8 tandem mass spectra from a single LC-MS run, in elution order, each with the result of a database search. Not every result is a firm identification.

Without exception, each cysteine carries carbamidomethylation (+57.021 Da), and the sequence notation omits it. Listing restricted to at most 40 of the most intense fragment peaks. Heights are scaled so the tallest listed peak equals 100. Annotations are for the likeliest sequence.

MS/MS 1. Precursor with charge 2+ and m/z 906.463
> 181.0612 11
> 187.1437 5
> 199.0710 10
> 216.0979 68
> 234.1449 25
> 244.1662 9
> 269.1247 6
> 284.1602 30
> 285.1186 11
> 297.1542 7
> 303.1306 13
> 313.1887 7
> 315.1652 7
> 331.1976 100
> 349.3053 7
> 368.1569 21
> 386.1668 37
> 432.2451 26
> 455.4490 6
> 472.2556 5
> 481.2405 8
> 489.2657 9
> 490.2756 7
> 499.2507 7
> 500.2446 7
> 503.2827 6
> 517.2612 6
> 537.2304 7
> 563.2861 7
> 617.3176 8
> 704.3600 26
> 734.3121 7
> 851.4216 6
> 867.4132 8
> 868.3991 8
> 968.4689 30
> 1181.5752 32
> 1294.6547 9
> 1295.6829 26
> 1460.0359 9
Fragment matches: y2 234.14, y3 331.20, y4 432.25, y5 503.28, y7 704.36, y8 867.41, y9 968.47, y11 1181.58, y12 1294.65, b2 216.10, b3 303.13, b5 517.26, y3-H2O 313.19, b2-NH3 199.07, b3-H2O 285.12, b4-H2O 386.17, b5-H2O 499.25, a5 489.27, internal NVT-H2O 297.15, internal NVT 315.17
Putative IDs:
#1 SQSTLLNVTYSNATPSK at M+1 (confidence 99%)

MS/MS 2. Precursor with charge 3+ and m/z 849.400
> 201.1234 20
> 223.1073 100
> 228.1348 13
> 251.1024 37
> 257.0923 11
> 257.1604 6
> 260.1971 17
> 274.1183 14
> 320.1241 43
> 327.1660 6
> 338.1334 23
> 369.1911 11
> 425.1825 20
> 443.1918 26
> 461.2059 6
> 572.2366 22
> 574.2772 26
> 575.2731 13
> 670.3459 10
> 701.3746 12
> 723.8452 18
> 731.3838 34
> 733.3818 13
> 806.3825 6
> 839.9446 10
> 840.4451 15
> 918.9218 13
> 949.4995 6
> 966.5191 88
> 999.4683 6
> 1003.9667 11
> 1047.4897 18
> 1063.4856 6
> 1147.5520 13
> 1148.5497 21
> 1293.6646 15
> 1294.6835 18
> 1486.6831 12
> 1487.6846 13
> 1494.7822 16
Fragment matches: y8 1147.55, y8++ 574.28, y11++ 723.85, y15++ 918.92, y17++ 1003.97, y18++ 1047.49, b2 251.10, b3 338.13, y5-NH3 733.38, y7-NH3 999.47, b3-H2O 320.12, a2 223.11, internal SL 201.12, y8 isotope 1148.55
Putative IDs:
#1 SYSLSGLSSTDLADMHEQQYRR at M+2 (confidence 90%)

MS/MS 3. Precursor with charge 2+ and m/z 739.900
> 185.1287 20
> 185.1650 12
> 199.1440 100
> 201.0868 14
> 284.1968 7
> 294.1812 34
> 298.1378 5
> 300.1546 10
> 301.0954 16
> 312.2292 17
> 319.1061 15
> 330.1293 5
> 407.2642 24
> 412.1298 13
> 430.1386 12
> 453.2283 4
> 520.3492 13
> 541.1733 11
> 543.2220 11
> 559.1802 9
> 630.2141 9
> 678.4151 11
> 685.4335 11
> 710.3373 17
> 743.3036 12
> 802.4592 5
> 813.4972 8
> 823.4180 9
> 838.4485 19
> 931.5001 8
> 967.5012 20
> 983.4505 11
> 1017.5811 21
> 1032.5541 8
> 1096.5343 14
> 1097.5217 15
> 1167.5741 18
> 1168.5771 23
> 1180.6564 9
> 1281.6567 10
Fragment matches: y2 294.18, y3 407.26, y4 520.35, y6 678.42, y7 838.45, y8 967.50, y9 1096.53, y10 1167.57, b2 199.14, b3 312.23, internal IA 185.13, internal AE 201.09, internal VIA 284.20, internal CGT-H2O 301.10, internal CGT 319.11, internal AEE 330.13, y10 isotope 1168.58
Putative IDs:
#1 VVIAEECGTLLFK (confidence 75%)

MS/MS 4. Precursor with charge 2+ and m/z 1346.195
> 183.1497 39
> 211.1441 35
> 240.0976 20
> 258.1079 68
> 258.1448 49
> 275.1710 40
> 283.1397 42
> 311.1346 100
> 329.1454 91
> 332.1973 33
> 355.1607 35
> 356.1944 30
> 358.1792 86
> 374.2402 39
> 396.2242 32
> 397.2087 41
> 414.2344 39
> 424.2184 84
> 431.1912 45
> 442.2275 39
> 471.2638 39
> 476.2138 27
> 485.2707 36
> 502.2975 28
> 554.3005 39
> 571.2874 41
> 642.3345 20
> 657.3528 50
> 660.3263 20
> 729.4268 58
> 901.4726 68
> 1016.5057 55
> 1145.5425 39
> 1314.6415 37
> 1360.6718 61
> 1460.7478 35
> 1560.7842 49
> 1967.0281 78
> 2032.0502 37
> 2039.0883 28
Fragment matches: y2 275.17, y3 374.24, y4 502.30, y6 729.43, y8 901.47, y9 1016.51, y10 1145.54, y12 1360.67, y14 1560.78, b3 258.11, b4 329.15, b5 442.23, y2-NH3 258.14, y4-NH3 485.27, b3-H2O 240.10, b4-H2O 311.13, b5-H2O 424.22, b6-H2O 571.29, a5 414.23, internal PI-CO 183.15, internal PI 211.14, internal ALF 332.20, internal VQQ 356.19, internal PIM[+15.9949] 358.18, internal PIM[+15.9949]L 471.26
Putative IDs:
#1 EGAALFAPIM[+15.9949]LTVSKEDGDVQQVQK at M+1 (confidence 99%)

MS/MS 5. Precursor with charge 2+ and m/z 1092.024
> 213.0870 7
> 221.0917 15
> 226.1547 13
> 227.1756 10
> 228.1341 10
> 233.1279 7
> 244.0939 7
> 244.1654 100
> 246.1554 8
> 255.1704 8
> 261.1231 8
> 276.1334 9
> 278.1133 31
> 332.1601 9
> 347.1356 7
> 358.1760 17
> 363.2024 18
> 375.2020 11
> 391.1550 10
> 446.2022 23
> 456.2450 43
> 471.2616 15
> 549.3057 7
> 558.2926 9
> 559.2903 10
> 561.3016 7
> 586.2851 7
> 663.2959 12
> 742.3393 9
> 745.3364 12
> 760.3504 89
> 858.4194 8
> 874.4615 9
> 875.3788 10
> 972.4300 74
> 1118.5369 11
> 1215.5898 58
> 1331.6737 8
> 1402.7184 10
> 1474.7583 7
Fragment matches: y2 244.17, y4 456.25, y7 745.34, y8 858.42, y10 1118.54, y11 1215.59, y2-H2O 226.15, b3-H2O 332.16, b5-H2O 446.20, b6-H2O 559.29, internal GGL 228.13, internal YGG 278.11, internal PPY 358.18, internal GGLF 375.20, internal PPYL 471.26, internal PPYLS 558.29, internal PYLSSD 663.30
Putative IDs:
#1 SVYGGLFQDPPYLSSDPDPK at M+1 (confidence 90%)

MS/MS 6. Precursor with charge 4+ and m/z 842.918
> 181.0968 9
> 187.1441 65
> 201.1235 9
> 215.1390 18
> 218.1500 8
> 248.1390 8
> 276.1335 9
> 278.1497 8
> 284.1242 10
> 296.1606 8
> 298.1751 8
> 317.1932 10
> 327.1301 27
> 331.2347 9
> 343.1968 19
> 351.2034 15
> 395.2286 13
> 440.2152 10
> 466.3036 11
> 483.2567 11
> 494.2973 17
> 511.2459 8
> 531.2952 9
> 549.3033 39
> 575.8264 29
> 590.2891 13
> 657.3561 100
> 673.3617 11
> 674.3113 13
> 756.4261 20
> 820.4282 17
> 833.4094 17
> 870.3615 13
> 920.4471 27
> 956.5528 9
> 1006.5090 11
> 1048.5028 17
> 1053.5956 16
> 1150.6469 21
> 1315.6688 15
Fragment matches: y6 673.36, y7 820.43, y8 1006.51, b6 674.31
Putative IDs:
#1 KFDPADPADPTSTSSFITQAGQVWFPDSARK at M+1 (confidence 60%)

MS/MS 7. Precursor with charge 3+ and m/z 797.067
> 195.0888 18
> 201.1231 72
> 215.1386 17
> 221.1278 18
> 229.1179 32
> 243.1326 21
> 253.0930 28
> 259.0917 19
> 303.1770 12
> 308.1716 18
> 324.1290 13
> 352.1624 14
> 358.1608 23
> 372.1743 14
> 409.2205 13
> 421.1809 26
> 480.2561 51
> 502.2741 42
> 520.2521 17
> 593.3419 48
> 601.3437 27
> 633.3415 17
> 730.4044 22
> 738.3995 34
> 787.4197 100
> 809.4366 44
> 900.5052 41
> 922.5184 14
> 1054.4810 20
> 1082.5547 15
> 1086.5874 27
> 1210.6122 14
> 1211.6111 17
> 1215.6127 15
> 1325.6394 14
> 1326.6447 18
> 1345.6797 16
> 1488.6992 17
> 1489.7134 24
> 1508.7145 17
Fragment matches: y3 409.22, y4 480.26, y5 593.34, y6 730.40, y7 787.42, y8 900.51, y9 1086.59, y10 1215.61, b12 1488.70, y11-H2O 1326.64, y12-H2O 1489.71, a2 221.13, internal LGH 308.17, internal AHD 324.13, internal HDV 352.16, internal PAHD 421.18, internal PAHDV 520.25, internal PAHDVL 633.34
Putative IDs:
#1 FTPAHDVLYEEWLGHIAAYR at M+1 (confidence 90%)

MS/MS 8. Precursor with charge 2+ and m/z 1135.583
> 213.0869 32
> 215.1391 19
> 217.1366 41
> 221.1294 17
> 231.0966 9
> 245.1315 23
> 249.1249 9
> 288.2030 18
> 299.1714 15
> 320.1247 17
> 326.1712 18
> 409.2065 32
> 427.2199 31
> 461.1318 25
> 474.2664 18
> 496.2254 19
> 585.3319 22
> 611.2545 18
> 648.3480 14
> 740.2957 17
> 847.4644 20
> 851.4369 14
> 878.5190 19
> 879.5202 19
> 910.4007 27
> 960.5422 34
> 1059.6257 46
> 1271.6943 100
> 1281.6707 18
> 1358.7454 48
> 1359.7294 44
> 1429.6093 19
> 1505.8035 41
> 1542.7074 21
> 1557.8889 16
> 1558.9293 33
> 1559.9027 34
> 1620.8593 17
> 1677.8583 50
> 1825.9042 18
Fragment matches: y8 847.46, y9 960.54, y10 1059.63, y12 1271.69, y13 1358.75, y14 1505.80, y16 1677.86, b2 231.10, b2-H2O 213.09, b3-H2O 326.17, b4-H2O 427.22, internal TI 215.14, internal TF-CO 221.13, internal TF 249.12, internal FGD 320.12
Putative IDs:
#1 ETITFGDFSPDVLNSLSAVTR at M+1 (confidence 90%)

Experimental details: The sample was prepared from Leishmania mexicana MHOM/GT/2001/U1103. The sample: strain: MHOM/GT/2001/U1103 Cas9 T7; material: flagellar skeletons (axonemes) of promastigotes; genotype: parental (Cas9 T7); extract: detergent- and salt-insoluble flagellar skeleton fraction. The proteins had been digested by trypsin. Run on Q Exactive, fragmented with HCD.